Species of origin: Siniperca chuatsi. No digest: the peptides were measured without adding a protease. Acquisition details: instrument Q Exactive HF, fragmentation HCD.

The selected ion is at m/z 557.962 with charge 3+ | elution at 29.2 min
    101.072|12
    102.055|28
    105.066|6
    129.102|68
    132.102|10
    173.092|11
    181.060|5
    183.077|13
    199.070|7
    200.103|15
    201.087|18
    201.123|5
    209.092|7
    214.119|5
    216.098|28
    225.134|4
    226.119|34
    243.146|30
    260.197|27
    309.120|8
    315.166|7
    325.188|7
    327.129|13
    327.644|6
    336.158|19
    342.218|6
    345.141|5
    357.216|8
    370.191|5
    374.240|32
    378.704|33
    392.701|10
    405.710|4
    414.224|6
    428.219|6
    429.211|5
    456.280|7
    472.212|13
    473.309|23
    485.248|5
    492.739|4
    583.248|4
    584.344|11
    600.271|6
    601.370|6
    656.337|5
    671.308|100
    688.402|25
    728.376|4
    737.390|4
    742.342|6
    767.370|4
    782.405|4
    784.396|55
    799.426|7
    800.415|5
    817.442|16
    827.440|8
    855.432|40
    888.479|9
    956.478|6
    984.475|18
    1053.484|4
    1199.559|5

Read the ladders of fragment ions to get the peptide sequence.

The precursor sits at m/z 557.962 with charge 3+, so the neutral mass is 1670.864 Da.

The y-ion series, read from the C-terminus, with a start of 19.018 (water plus a proton):
y1 132.102: +113.084 = L/I
y2 260.197: +128.095 = K
y3 374.240: +114.043 = N
y4 473.309: +99.069 = V
y5 601.370: +128.061 = Q
y6 688.402: +87.032 = S
y7 817.442: +129.040 = E
y8 888.479: +71.037 = A
Last y -> MH+ (whole peptide): 783.39 = an unread stretch

b-ion ladder, read starting at the N-terminus, from a single proton (1.007):
b2 200.103: +199.096 = a gap that could be A + Q
b4 485.248: +285.145 = a gap that could be E + R, or V + W
b ion 671.308: +186.060 = a gap that could be W, or A + D, or E + G
b ion 784.396: +113.088 = L/I
b ion 855.432: +71.036 = A
b ion 984.475: +129.043 = E
b ion 1199.559: +215.084 = a gap that could be N + T, or Q + S

The steps fix [199.096 Da][285.145 Da][186.060 Da]LAESQVNKL, where a mass stands for residues that they leave open. Each L may be isoleucine.

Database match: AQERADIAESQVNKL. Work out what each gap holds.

- AQ: calculated 199.096, observed 199.096
- ER: calculated 285.144, observed 285.145
- AD: calculated 186.064, observed 186.060
Whole peptide: calculated 1670.859 Da, measured 1670.864.

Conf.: high
Ion assignments: 101.072 = imm. Q | 102.055 = imm. E | 132.102 = y1 | 173.092 = int(AE-28) | 183.077 = b2-17 | 200.103 = b2 | 201.087 = int(AE) | 214.119 = int(VN) | 216.098 = int(SQ) | 243.146 = int(NK) | 260.197 = y2 | 315.166 = int(SQV) | 327.129 = int(ESQ-18) | 327.644 = b6-17(2+) | 336.158 = b6(2+) | 345.141 = int(ESQ) | 357.216 = y3-17 | 374.240 = y3 | 392.701 = b7(2+) | 428.219 = b8(2+) | 429.211 = int(SQVN) | 456.280 = y4-17 | 472.212 = int(ERAD) | 473.309 = y4 | 485.248 = b4 | 492.739 = b9(2+) | 584.344 = y5-17 | 601.370 = y5 | 671.308 = b6 | 688.402 = y6 | 728.376 = y13-17(2+) | 767.370 = b7-17 | 784.396 = b7 | 799.426 = y7-18 | 800.415 = y7-17 | 817.442 = y7 | 827.440 = a8 | 855.432 = b8 | 888.479 = y8 | 956.478 = a9 | 984.475 = b9 | 1199.559 = b11